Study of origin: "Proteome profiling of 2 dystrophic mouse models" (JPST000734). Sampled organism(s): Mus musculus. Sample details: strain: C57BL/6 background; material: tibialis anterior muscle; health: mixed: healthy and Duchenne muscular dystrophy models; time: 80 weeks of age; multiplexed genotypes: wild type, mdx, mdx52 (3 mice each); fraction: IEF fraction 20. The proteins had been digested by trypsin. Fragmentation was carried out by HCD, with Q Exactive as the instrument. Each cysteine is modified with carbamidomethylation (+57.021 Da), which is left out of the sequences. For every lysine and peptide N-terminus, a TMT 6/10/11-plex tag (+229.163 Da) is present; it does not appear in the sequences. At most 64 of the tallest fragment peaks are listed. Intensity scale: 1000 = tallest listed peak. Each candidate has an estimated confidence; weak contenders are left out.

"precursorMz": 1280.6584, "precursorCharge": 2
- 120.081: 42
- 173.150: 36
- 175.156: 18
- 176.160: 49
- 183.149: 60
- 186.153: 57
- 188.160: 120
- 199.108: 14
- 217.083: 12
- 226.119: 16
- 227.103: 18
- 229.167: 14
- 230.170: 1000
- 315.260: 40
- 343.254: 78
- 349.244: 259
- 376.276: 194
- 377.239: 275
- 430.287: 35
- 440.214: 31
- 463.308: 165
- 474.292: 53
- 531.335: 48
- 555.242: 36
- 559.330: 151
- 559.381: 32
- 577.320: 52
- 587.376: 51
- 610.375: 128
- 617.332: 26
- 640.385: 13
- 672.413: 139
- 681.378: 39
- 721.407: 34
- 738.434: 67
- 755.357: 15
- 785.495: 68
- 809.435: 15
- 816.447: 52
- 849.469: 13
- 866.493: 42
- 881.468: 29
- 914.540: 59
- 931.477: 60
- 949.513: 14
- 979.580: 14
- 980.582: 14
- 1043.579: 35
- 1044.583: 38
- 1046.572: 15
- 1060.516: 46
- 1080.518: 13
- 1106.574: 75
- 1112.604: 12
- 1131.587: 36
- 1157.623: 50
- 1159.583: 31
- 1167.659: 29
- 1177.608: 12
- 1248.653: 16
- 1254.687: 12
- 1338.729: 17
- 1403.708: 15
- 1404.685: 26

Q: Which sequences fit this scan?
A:
  FPLGGDDEVM[+15.9949]SSTLQQFSK [almost certain, 99%]

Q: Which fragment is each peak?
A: 120.081 imm. F, 230.170 cleaved tag, 349.244 a1, 376.276 y1, 377.239 b1, 440.214 PLGGD internal, 463.308 y2, 474.292 b2, 555.242 PLGGDD internal, 559.381 a3, 587.376 b3, 610.375 y3, 721.407 y4-NH3, 738.434 y4, 816.447 b6, 849.469 y5-NH3, 866.493 y5, 931.477 b7, 979.580 y6, 980.582 y6 13C, 1060.516 b8, 1131.587 a9, 1159.583 b9, 1167.659 y8, 1248.653 parent-CH4SO 2+, 1254.687 y9